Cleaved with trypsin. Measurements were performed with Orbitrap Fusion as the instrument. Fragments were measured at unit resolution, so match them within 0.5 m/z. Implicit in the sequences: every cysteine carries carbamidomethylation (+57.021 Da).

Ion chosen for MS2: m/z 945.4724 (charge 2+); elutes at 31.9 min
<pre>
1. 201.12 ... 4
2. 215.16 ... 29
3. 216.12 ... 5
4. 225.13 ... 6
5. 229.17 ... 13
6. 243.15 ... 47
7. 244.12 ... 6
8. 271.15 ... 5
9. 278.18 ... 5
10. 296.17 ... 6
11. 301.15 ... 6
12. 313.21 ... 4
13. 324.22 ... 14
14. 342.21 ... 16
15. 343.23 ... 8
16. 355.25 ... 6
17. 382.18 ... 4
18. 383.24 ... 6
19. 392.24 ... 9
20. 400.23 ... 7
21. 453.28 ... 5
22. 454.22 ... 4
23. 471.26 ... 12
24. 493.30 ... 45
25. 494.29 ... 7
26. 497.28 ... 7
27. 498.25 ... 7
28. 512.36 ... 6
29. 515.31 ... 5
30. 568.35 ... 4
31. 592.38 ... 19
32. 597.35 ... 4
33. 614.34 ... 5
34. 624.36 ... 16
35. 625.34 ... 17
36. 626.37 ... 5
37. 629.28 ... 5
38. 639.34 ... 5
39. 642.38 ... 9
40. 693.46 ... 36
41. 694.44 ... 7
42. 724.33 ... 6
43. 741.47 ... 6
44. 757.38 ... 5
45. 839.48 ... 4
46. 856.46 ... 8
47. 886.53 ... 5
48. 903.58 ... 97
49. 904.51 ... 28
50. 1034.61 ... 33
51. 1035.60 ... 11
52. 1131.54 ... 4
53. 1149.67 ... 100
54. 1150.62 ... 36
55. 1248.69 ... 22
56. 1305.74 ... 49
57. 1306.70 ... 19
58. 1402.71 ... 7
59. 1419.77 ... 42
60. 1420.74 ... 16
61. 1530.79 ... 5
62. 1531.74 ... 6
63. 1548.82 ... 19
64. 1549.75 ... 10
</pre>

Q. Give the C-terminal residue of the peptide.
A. Lysine [K].

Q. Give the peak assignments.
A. 278.18: y2 +MK; 392.24: y3 +N; 493.30: y4 +T; 592.38: y5 +V; 693.46: y6 +T; 903.58: y8 +PI; 1034.61: y9 +M; 1149.67: y10 +D; 1248.69: y11 +V; 1305.74: y12 +G; 1419.77: y13 +N; 1548.82: y14 +E; 243.15: b2 +EI; 342.21: b3 +V; 471.26: b4 +E; 642.38: b6 +NG; 741.47: b7 +V; 856.46: b8 +D; 886.53: y8-NH3; 1131.54: y10-H2O; 1402.71: y13-NH3; 1530.79: y14-H2O; 1531.74: y14-NH3; 225.13: b2-H2O; 324.22: b3-H2O; 453.28: b4-H2O; 568.35: b5-NH3; 624.36: b6-H2O; 625.34: b6-NH3; 724.33: b7-NH3; 839.48: b8-NH3; 215.16: a2; 614.34: a6; 494.29: y4 M+1; 626.37: b6-NH3 M+1; 694.44: y6 M+1; 904.51: y8 M+1; 1035.60: y9 M+1; 1150.62: y10 M+1; 1306.70: y12 M+1; 1420.74: y13 M+1; 1549.75: y14 M+1

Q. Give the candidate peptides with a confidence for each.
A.
#1 EIVENGVDMPITVTNMK: firm, 99%

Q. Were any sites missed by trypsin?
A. No.